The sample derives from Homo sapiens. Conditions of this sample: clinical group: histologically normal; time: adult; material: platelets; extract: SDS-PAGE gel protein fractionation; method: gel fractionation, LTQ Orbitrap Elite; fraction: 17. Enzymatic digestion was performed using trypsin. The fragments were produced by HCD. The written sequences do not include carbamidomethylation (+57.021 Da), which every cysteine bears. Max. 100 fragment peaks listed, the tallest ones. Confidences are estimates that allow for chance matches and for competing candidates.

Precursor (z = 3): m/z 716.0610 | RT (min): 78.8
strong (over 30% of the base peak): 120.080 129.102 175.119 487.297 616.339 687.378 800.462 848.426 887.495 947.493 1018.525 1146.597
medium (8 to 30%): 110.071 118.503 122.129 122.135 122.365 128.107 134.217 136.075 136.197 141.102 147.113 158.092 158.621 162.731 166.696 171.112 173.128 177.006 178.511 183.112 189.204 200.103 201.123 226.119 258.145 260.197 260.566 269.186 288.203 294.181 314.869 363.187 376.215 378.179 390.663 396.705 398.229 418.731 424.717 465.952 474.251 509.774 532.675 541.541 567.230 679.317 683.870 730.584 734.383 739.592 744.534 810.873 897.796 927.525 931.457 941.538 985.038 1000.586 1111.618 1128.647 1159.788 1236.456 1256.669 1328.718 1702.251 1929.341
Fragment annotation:
- y1, 175.12
- y2, 288.20
- y4, 487.30
- y5, 616.34
- y6, 687.38
- y7, 800.46
- y8, 887.50
- y9, 1000.59
- y10, 1128.65
- b2, 269.19
- b3, 398.23
- b6, 734.38
- b7, 848.43
- b7++, 424.72
- b8, 947.49
- b8++, 474.25
- b9, 1018.53
- b9++, 509.77
- b10, 1146.60
- y1-NH3, 158.09
- y10-NH3, 1111.62
- a1, 128.11
- int VA, 171.11
- int LS-CO, 173.13
- int LS-H2O, 183.11
- int AQ, 200.10
- int LS, 201.12
- H immonium, 110.07
What it could be:
- (ac)-ILEAHQNVAQLSLAEAQLR, probability 0.99
Modifications: acetylation on the N-terminus | Share of listed intensity explained: 59% | From protein: Fermitin family homolog 3 (FERMT3, Q86UX7) | Location: 524-542